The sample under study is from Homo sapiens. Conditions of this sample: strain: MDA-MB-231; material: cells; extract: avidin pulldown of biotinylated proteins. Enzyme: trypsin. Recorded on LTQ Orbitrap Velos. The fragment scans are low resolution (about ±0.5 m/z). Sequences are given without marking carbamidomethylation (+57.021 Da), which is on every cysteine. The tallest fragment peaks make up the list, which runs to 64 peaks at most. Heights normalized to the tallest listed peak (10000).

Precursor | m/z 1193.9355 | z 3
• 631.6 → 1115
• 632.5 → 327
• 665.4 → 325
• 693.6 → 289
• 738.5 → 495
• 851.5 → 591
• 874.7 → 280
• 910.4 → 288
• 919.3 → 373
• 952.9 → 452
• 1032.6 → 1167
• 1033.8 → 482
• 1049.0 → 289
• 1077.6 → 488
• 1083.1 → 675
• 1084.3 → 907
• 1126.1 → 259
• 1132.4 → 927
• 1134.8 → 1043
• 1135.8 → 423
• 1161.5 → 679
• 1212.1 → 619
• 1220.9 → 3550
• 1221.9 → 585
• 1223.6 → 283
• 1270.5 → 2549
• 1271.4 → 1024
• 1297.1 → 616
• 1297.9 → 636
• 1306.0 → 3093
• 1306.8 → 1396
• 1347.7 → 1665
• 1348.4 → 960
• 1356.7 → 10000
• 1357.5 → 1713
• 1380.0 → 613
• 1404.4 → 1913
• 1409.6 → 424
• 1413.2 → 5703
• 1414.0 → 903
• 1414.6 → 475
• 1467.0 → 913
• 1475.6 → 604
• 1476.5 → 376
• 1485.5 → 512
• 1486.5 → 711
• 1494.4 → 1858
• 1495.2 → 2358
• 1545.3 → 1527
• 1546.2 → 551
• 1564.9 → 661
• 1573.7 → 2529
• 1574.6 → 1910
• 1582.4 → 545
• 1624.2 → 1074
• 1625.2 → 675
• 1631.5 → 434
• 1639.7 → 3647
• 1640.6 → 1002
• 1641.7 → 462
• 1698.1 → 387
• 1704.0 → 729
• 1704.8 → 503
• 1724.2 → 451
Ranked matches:
- GEFTGTYITAVTATSNEIKESPLHGTQNTIN[+0.9840]KR	0.45
- GEFTGTYITAVTATSNEIKESPLHGTQN[+0.9840]TINKR	0.35
- GEFTGTYITAVTATSNEIKESPLHGTQ[+0.9840]NTINKR	0.10
The doubt is over which residue is modified.
Ions assigned (top candidate):
b8-H2O	851.5
y7	874.7
y16^2+	919.3
y9	1032.6
y9 13C	1033.8
y19^2+	1084.3
y31^3+	1132.4
y20^2+	1134.8
y22^2+	1220.9
b12-H2O	1223.6
y23^2+	1270.5
y24^2+	1306.0
y25^2+	1356.7
y26^2+	1413.2
b14	1414.0
y13	1467.0
y27^2+	1494.4
y28^2+	1545.3
y29^2+	1573.7
y30^2+	1624.2
b31^2+	1639.7